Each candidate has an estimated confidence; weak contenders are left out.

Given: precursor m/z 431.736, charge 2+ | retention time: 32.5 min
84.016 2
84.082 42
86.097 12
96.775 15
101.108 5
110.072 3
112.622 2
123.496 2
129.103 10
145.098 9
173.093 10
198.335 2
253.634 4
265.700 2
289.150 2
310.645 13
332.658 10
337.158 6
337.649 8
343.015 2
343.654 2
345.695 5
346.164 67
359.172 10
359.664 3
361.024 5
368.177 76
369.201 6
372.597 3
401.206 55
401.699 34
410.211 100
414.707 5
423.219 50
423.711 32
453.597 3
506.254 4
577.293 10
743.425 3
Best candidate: TAIAHHGR, 0.99
Monoisotopic mass: 861.4569 Da
Intensity explained: 17%
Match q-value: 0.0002
Protein: Uncharacterized protein YdcY (ydcY, P64457)
Location: 50-57
Taxon: Escherichia coli
Labelled peaks:
84.016 2 ?
84.082 42 ?
86.097 12 imm L/I
96.775 15 ?
101.108 5 ?
110.072 3 imm H
112.622 2 ?
123.496 2 ?
129.103 10 ?
145.098 9 a2
173.093 10 b2
198.335 2 ?
253.634 4 y4 2+
265.700 2 ?
289.150 2 y5 2+
310.645 13 ?
332.658 10 ?
337.158 6 ?
337.649 8 ?
343.015 2 ?
343.654 2 ?
345.695 5 y6 2+
346.164 67 ?
359.172 10 ?
359.664 3 ?
361.024 5 ?
368.177 76 ?
369.201 6 y3
372.597 3 ?
401.206 55 ?
401.699 34 ?
410.211 100 ?
414.707 5 ?
423.219 50 p-NH3 2+
423.711 32 ?
453.597 3 ?
506.254 4 ?
577.293 10 y5
743.425 3 ?

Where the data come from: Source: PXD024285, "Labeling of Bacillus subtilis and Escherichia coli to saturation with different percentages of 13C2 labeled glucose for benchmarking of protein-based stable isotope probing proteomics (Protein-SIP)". Species listed for the study: Escherichia coli and Bacillus subtilis subsp. subtilis 6051-HGW. Protease used: trypsin. Fragmentation by HCD; spectra measured on Q Exactive Plus.